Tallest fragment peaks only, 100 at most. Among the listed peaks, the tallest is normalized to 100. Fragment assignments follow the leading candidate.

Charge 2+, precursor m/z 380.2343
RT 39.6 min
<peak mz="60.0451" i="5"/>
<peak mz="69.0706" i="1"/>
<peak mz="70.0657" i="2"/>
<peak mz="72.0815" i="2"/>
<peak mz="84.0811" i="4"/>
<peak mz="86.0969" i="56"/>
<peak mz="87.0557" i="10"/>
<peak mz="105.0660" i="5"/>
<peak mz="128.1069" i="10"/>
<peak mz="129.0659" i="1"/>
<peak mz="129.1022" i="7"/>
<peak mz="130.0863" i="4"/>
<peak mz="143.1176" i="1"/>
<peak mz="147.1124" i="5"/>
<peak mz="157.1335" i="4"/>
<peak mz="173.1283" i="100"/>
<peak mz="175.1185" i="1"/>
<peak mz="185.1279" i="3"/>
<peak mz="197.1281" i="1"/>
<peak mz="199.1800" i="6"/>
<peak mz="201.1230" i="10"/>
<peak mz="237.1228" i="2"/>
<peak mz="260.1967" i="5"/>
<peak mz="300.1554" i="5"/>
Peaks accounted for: 60.05 -> a1, 84.08 -> imm K-NH3, 86.10 -> imm L/I, 129.10 -> y1-H2O, 130.09 -> y1-NH3, 147.11 -> y1, 157.13 -> internal IA-CO, 173.13 -> a2, 185.13 -> internal IA, 201.12 -> b2, 260.20 -> y2, 300.16 -> internal AID
Peptide: SIAIDLK, 80%

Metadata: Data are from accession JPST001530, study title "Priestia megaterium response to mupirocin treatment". Sample species: Priestia megaterium NBRC 15308 = ATCC 14581. Conditions of this sample: strain: NBRC 15308 (ATCC 14581). The digesting enzyme was trypsin. Tandem mass spectra were obtained on Q Exactive.